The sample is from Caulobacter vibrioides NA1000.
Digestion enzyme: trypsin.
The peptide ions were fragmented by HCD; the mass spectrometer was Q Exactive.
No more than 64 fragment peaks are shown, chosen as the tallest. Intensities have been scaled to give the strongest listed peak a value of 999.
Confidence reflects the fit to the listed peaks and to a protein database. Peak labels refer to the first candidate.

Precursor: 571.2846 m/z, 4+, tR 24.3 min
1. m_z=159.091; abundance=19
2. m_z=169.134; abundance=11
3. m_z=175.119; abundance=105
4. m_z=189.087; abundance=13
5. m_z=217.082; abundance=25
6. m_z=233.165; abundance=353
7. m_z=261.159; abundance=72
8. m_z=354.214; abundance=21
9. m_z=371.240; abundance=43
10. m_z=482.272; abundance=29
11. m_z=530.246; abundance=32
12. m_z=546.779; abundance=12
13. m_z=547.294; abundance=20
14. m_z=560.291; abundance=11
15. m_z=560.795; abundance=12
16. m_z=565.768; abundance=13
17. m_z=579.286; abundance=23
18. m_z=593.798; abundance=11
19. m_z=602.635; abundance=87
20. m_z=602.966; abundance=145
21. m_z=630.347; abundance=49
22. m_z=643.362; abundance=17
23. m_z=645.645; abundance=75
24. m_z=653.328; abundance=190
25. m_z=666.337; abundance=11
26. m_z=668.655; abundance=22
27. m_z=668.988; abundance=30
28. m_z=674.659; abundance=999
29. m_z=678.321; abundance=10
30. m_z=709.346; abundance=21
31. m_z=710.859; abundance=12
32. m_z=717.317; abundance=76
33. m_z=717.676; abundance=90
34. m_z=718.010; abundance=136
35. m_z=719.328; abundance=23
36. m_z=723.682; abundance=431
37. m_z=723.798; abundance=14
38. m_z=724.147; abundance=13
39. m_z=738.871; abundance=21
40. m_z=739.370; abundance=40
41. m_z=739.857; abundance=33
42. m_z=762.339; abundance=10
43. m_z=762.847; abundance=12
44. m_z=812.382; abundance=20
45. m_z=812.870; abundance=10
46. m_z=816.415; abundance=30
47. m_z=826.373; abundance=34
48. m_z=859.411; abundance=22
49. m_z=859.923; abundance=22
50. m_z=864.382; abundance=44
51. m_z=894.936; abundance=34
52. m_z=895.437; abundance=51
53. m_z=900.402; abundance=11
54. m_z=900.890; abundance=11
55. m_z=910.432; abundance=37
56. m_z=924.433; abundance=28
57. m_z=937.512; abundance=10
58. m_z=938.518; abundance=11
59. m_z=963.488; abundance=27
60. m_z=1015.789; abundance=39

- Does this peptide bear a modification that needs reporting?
  Modifications to report: none.

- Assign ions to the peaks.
  159.091 imm(W), 175.119 y1, 189.087 int SE-CO, 217.082 int SE, 233.165 a2, 261.159 b2, 354.214 y3-NH3, 371.240 y3, 482.272 y4-NH3, 560.291 y8^2, 560.795 y8^2 isotope, 602.635 y15^3, 602.966 y15^3 isotope, 645.645 y16^3, 653.328 y10^2, 674.659 y17^3, 723.682 y18^3, 816.415 y6, 859.411 y14-NH3^2, 894.936 y15-NH3^2, 895.437 y15-NH3^2 isotope, 963.488 y7

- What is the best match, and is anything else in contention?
  LFSEATRGDGERFWMQPVR
Reliability: near certain, 99%

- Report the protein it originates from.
  DUF1491 domain-containing protein (CCNA_01118, A0A0H3C766), residues 50 to 68.

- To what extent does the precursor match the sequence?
  Theory gives m/z 571.2838; the error is then +1.3 ppm.